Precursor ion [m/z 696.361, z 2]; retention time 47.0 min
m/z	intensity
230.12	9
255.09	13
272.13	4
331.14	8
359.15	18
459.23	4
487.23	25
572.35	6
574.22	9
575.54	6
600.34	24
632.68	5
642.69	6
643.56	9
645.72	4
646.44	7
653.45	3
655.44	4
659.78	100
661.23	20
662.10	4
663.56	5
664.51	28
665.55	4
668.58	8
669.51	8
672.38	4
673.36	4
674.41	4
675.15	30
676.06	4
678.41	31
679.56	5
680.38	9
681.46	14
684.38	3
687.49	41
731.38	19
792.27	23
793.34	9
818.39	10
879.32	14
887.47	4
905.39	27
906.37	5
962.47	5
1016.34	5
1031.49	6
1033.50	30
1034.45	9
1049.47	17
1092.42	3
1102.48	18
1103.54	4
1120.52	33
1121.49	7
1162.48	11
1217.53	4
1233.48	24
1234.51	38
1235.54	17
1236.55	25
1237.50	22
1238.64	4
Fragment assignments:
255.09  y2-NH3
272.13  y2
331.14  a1
359.15  b1
459.23  a2
487.23  y5 or b2
572.35  a3
574.22  y6
600.34  b3
661.23  y7
662.10  y7 isotope
687.49  prec-H2O++
731.38  b4
792.27  y8
793.34  y8 isotope
818.39  b5
905.39  y9 or b6
962.47  b7
1031.49  b8-H2O
1033.50  y10
1034.45  y10 isotope
1049.47  b8
1092.42  a9
1102.48  b9-H2O
1120.52  b9
1121.49  b9 isotope
1217.53  b10
Peptide candidates:
  [+229.1629]-EQLMSSGSAPR (99%)
Modifications: a TMT 6/10/11-plex tag on the N-terminus
Theoretical neutral mass: 1390.7078 Da
Bond coverage: 8 of 10
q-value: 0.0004
Protein's organism: Mus musculus
Precursor neutral mass: 1390.707 Da
Order taken from the database: Q2-L3, S6-G7

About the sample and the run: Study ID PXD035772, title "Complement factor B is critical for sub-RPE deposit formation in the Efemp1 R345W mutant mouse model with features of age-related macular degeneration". Species of origin: Mus musculus. Protease: trypsin. Instrument: Orbitrap Fusion Lumos, CID. Fragment tolerance: 0.5 m/z.